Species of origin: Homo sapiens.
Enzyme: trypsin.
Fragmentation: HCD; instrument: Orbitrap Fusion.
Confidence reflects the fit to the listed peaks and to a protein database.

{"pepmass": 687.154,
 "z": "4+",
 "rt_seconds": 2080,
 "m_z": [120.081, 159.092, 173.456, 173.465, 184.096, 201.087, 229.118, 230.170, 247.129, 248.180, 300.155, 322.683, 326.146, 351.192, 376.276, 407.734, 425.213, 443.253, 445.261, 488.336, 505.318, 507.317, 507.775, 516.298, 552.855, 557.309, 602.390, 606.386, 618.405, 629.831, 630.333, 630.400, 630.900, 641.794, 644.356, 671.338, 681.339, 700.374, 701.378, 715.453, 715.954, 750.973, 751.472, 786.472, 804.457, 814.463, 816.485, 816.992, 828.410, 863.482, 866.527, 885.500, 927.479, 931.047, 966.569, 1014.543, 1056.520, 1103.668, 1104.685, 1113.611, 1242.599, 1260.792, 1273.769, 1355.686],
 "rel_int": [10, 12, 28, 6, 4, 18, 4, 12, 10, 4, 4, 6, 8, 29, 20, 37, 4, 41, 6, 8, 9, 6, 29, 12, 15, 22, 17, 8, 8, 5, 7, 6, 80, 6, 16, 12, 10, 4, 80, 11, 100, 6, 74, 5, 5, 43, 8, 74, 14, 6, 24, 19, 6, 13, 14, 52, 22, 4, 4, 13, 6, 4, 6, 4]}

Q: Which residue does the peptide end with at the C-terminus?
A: K (lysine).

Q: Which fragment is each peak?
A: y1 at 376.276 | y2 at 505.318 | y3 at 618.405 | y4 2+ at 488.336 | y5 2+ at 552.855 | y6 2+ at 602.390 | y7 at 1260.792 | y7 2+ at 630.900 | y9 2+ at 715.954 | y10 2+ at 751.472 | y11 2+ at 816.992 | y12 2+ at 866.527 | y13 2+ at 931.047 | y14 2+ at 966.569 | b3 at 445.261 | b4 at 516.298 | b5 at 644.356 | b6 at 701.378 | b7 at 814.463 | b8 at 885.500 | b9 at 1014.543 | b10 at 1113.611 | b13-NH3 at 1355.686 | a7 at 786.472 | internal AE at 201.087 | internal EV at 229.118 | internal AEV at 300.155 | tag ion at 230.170

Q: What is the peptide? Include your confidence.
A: [+229.1629]-SGAAQGLAEVMAGLGVEK[+229.1629]LEK[+229.1629] (0.99)

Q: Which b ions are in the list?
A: b3, b4, b5, b6, b7, b8, b9 and b10.

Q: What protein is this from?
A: Stalled ribosome sensor GCN1 (GCN1, Q92616), residues 1714 to 1734.

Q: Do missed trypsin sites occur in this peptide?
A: Number missed: 1, directly after K18.

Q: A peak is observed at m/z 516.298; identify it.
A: At m/z 516.298: b4, corresponding to the first 4 residues (SGAA), charge 1+.